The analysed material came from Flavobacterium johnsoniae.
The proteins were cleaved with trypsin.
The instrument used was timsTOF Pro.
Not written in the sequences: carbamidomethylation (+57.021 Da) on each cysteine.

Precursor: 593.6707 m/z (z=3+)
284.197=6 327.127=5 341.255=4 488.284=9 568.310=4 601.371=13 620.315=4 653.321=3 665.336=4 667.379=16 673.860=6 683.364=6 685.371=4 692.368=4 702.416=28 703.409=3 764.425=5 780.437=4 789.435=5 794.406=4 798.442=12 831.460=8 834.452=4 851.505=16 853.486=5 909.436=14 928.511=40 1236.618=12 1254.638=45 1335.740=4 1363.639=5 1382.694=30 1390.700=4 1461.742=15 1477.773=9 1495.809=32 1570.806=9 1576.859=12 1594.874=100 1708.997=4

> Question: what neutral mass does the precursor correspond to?
Multiplying (m/z − 1.00728) by 3 gives a neutral mass of 1777.990 Da.

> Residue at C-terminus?
K (lysine).

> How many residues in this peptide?
Number of residues: 16.

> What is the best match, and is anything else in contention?
ALVLKPNDPETLNNLK
Est. probability: 99%
Other possibilities: nothing close

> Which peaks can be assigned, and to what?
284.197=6[b3] 327.127=5[unassigned] 341.255=4[internal VLK] 488.284=9[y4] 568.310=4[unassigned] 601.371=13[y5] 620.315=4[unassigned] 653.321=3[unassigned] 665.336=4[unassigned] 667.379=16[unassigned] 673.860=6[unassigned] 683.364=6[y12-NH3++] 685.371=4[unassigned] 692.368=4[unassigned] 702.416=28[y6] 703.409=3[unassigned] 764.425=5[unassigned] 780.437=4[unassigned] 789.435=5[y14-NH3++] 794.406=4[unassigned] 798.442=12[unassigned] 831.460=8[y7] 834.452=4[unassigned] 851.505=16[b8] 853.486=5[unassigned] 909.436=14[unassigned] 928.511=40[y8] 1236.618=12[y11-H2O] 1254.638=45[y11] 1335.740=4[unassigned] 1363.639=5[unassigned] 1382.694=30[unassigned] 1390.700=4[unassigned] 1461.742=15[unassigned] 1477.773=9[unassigned] 1495.809=32[y13] 1570.806=9[unassigned] 1576.859=12[y14-H2O] 1594.874=100[y14] 1708.997=4[unassigned]

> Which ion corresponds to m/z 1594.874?
m/z 1594.874 = y14; the last 14 residues (VLKPNDPETLNNLK), charge 1+.

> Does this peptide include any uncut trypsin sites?
There are none.